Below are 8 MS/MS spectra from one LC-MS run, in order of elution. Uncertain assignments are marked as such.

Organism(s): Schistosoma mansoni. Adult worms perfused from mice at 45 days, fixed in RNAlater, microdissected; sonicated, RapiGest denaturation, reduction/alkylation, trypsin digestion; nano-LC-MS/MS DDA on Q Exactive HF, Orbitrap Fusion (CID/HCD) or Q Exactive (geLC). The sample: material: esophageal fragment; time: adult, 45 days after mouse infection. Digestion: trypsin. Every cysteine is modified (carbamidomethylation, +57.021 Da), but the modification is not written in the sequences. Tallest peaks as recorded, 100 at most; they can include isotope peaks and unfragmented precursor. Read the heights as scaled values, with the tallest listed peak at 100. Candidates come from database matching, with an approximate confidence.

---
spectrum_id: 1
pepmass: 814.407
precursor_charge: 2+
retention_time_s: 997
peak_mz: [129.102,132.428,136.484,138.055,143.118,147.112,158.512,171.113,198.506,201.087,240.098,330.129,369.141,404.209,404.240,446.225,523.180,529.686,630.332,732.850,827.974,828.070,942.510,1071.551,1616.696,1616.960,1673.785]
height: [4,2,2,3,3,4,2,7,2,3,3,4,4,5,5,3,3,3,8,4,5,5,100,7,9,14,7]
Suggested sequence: VAEEQEPSKNNQVR, probability 0.90
What each peak is:
942.510  y8
630.332  y5
1071.551  y9
171.113  b2
330.129  int. AEE
201.087  int. AE
143.118  a2

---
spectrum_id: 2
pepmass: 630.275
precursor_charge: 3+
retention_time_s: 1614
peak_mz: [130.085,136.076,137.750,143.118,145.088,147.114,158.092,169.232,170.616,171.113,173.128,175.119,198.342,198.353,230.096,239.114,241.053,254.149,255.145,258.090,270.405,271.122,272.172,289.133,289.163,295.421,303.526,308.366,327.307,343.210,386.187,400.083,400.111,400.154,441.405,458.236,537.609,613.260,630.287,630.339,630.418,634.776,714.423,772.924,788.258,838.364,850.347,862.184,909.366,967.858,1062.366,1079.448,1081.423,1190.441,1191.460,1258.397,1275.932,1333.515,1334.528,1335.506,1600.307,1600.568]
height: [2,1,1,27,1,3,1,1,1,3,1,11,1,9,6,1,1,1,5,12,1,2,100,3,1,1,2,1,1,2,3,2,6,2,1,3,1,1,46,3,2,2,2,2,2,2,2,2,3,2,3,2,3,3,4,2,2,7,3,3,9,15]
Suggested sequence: GIPCKPCDCSNNVDPR, probability 0.90
What each peak is:
272.172  y2
143.118  a2
258.090  int. PC
175.119  y1
1333.515  y11
230.096  int. PC-CO
255.145  y2-NH3
1334.528  y11 M+1
386.187  int. PCK
171.113  b2
289.133  int. CK
158.092  y1-NH3

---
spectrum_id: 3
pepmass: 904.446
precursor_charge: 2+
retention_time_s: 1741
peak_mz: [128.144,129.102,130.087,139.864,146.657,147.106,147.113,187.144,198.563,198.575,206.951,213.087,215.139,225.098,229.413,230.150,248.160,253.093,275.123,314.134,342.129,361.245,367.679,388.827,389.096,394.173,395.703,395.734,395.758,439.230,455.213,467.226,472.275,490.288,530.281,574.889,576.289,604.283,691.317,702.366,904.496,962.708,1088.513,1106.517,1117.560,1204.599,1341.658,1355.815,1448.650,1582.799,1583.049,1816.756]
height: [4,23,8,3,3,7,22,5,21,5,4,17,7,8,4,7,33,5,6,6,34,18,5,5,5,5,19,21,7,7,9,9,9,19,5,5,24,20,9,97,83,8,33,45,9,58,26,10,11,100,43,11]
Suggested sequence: TLDHHSSLSQPDELTK, probability 0.99
What each peak is:
702.366  y6
1204.599  y11
1106.517  b10
342.129  int. PDE
1088.513  b10-H2O
248.160  y2
1341.658  y12
576.289  a5
129.102  y1-H2O
147.113  y1
604.283  b5
490.288  y4
361.245  y3
213.087  int. PD
455.213  int. PDEL
1117.560  y10
467.226  b4
691.317  b6
472.275  y4-H2O
225.098  int. HS
130.087  y1-NH3
439.230  a4
230.150  y2-H2O
215.139  b2
275.123  int. HH
187.144  a2
253.093  int. DH

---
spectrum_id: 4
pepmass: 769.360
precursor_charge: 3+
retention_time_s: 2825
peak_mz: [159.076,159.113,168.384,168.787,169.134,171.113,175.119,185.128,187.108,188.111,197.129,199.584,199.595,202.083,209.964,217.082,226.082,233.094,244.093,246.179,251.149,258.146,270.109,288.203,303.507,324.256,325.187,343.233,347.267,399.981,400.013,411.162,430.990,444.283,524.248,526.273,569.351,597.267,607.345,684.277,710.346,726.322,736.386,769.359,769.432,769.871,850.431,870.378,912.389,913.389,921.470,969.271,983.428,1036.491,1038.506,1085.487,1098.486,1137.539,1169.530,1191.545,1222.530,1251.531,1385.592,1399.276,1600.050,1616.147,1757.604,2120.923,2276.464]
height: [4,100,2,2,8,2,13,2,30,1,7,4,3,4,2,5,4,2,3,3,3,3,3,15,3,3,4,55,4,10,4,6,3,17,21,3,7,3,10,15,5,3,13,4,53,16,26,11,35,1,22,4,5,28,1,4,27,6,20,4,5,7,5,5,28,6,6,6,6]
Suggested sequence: SVADSHLCLDATDANEYTPVK, probability 0.99
What each peak is:
159.113  a2
343.233  y3
187.108  b2
1036.491  y9
1098.486  b10
850.431  y7
921.470  y8
1169.530  b11
444.283  y4
736.386  y6
870.378  b8
607.345  y5
169.134  int. PV-CO
197.129  int. PV
411.162  int. ADSH
1137.539  y10
1385.592  b13
710.346  b7
217.082  int. TD
1191.545  y11-NH3
769.359  p^3
226.082  int. NE-H2O
597.267  b6
244.093  int. NE
246.179  y2
251.149  int. HL
258.146  b3
171.113  int. VA
188.111  b2 M+1

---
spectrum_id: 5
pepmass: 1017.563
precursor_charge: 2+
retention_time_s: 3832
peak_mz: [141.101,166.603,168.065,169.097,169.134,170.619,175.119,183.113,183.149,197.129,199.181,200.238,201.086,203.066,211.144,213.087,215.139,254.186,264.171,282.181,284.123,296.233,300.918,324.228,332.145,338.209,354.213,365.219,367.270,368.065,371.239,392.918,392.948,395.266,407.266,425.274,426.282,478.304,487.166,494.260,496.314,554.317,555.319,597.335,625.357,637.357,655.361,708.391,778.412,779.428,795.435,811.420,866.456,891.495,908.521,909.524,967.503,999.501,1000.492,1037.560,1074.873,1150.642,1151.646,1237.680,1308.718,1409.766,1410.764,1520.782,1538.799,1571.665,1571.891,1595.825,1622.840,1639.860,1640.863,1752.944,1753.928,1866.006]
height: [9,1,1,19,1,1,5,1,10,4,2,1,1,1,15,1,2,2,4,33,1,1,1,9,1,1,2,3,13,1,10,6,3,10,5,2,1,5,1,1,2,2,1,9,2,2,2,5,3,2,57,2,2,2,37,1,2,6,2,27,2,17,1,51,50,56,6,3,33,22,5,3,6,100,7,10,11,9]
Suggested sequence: APLITETASLELPTPEPVR, probability 0.99
What each peak is:
1639.860  y15
795.435  y7
1409.766  y13
1237.680  y11
1308.718  y12
908.521  y8
282.181  b3
1538.799  y14
1037.560  y9
169.097  b2
1150.642  y10
211.144  int. PL
367.270  a4
371.239  y3
1752.944  y16
395.266  b4
183.149  int. PL-CO
141.101  a2
324.228  int. PLI
597.335  y5
1640.863  y15 M+1
1410.764  y13 M+1
1622.840  y15-NH3
175.119  y1
708.391  b7-H2O
478.304  b5-H2O
197.129  int. PV
264.171  b3-H2O
778.412  y7-NH3
254.186  a3
866.456  b9-H2O
625.357  b6
554.317  int. PLITE
425.274  int. PLIT
496.314  b5
811.420  y15-H2O^2
354.213  y3-NH3
215.139  int. IT
779.428  b8-H2O
891.495  y8-NH3
169.134  int. PV-CO
332.145  int. TET
555.319  int. PLITE M+1
426.282  int. PLIT M+1
1151.646  y10 M+1
909.524  y8 M+1

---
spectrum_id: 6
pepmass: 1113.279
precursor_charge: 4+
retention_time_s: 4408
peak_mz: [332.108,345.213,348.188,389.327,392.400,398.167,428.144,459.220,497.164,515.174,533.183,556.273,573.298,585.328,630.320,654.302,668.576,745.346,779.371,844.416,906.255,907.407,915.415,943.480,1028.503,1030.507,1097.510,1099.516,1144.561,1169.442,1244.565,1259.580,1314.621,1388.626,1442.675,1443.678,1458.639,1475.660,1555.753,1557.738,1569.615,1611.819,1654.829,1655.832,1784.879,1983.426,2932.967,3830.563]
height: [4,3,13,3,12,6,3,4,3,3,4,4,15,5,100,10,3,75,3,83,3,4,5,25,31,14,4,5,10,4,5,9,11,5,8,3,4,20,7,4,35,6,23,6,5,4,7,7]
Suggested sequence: MNTHGIFNISQAQLVEEYEKEVEVSVSEDNSVVDGPQNSK, probability 0.90
What each peak is:
630.320  y6
844.416  y8
745.346  y7
1028.503  b9
943.480  y9
1654.829  b15
1475.660  y14
573.298  y5
1030.507  y10
348.188  y3
1314.621  b12
654.302  b6
1144.561  y11
1259.580  y12
1442.675  b13
1555.753  b14
398.167  int. DGPQ
1655.832  b15 M+1
1388.626  y13
915.415  b8
1458.639  y14-NH3
1097.510  b10-H2O
459.220  y4-NH3
556.273  y5-NH3
332.108  int. SED
1443.678  b13 M+1

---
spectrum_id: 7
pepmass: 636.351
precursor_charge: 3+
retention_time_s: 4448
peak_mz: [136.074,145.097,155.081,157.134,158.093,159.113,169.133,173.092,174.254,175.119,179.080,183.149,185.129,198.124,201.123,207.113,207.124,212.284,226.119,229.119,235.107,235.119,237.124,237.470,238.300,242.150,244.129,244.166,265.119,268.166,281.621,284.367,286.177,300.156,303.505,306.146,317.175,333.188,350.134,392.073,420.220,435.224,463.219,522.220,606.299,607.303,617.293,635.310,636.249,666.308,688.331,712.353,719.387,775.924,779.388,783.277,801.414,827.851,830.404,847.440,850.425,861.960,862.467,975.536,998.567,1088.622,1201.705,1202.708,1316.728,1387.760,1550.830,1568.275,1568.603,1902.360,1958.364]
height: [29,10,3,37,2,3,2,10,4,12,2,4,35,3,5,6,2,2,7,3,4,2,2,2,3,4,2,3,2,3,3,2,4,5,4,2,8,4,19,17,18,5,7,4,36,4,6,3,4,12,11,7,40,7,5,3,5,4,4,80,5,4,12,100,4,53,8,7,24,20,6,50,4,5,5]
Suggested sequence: IATAYADLIKQLWSGTR, probability 0.99
What each peak is:
975.536  y8
847.440  y7
1088.622  y9
719.387  y6
157.134  a2
606.299  y5
185.129  b2
136.074  immonium Y
1316.728  y11
1387.760  y12
350.134  int. YAD
420.220  y4
175.119  y1
688.331  b7-H2O
173.092  int. AT
145.097  int. AT-CO
1201.705  y10
775.924  y13^2
226.119  int. ATA-H2O
1202.708  y10 M+1
463.219  int. YADL
207.113  int. AY-CO
1550.830  y13
801.414  b8-H2O
201.123  int. DL-CO
300.156  int. ADL
235.107  int. AY
607.303  y5 M+1
242.150  int. QL
286.177  b3
333.188  y3
861.960  y15^2
268.166  b3-H2O
155.081  int. AT-H2O
229.119  int. DL
158.093  y1-NH3
306.146  int. AYA
244.129  int. ATA

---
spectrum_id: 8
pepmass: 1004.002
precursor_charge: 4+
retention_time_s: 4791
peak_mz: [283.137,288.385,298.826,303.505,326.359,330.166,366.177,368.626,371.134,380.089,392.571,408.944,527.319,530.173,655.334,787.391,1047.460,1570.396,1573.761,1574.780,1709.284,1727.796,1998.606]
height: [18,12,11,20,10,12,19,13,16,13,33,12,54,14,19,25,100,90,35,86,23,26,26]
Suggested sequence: SIEPLTIDDIVIGQYVADPNATNPPASLSYTDDPSVPK, probability 0.60; alternatively none of these, probability 0.40
What each peak is:
527.319  y5
1573.761  y15
787.391  y15^2
330.166  b3